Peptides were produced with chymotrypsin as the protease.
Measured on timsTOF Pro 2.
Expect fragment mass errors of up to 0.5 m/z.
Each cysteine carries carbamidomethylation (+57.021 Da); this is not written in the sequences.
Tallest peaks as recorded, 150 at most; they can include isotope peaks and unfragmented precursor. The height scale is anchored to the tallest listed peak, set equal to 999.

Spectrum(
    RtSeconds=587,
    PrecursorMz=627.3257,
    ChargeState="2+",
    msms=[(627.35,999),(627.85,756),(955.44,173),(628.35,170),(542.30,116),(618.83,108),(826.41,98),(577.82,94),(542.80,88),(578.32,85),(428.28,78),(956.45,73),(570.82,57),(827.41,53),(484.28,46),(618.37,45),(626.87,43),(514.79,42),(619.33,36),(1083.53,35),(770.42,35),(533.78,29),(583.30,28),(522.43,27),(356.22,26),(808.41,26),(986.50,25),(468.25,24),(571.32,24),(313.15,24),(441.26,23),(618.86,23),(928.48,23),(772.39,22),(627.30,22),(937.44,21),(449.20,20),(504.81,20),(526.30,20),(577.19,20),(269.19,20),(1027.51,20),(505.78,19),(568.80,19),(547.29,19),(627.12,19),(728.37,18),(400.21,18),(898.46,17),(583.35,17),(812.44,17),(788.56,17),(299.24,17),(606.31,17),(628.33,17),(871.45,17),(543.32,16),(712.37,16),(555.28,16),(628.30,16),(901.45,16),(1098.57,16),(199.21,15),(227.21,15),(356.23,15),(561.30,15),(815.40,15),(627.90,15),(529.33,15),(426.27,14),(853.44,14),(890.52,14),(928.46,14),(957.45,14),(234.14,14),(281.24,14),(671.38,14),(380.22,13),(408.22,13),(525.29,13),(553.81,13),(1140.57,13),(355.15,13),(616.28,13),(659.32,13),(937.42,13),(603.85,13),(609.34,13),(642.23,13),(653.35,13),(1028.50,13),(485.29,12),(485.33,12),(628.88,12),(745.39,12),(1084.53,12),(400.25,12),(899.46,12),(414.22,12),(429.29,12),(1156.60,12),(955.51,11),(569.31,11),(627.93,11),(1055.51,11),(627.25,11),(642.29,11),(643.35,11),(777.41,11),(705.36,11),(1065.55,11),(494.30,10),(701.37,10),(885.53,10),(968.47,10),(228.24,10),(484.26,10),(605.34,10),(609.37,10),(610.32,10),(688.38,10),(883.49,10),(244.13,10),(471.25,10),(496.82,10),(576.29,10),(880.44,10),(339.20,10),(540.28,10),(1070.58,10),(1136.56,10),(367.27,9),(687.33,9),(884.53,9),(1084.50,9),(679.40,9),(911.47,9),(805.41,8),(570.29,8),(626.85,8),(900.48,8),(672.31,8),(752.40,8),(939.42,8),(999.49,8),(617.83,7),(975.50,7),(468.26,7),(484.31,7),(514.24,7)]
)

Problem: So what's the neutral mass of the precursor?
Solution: It is 1252.637 Da, since (m/z − 1.00728) × 2 gives that value.

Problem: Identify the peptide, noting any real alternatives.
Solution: VAKENEVQSLH (very strong)

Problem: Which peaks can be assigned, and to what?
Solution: y2 (269.19) | b3-H2O (281.24) | b3 (299.24) | y3 (356.22) | a4 (400.21) | b4 (428.28) | b4+i (429.29) | y4 (484.28) | b5-NH3 (525.29) | b5 (542.30) | y10^2 (577.82) | y5 (583.30) | prec-H2O^2 (618.37) | b6-H2O (653.35) | b6 (671.38) | b6+i (672.31) | y6 (712.37) | b7-H2O (752.40) | b7 (770.42) | y7-H2O (808.41) | y7 (826.41) | y7+i (827.41) | b8-H2O (880.44) | b8 (898.46) | b8+i (899.46) | y8-H2O (937.44) | y8 (955.44) | b9-NH3 (968.47) | y9-H2O (1065.55) | y9 (1083.53) | y9+i (1084.50) | b10 (1098.57) | y10-H2O (1136.56)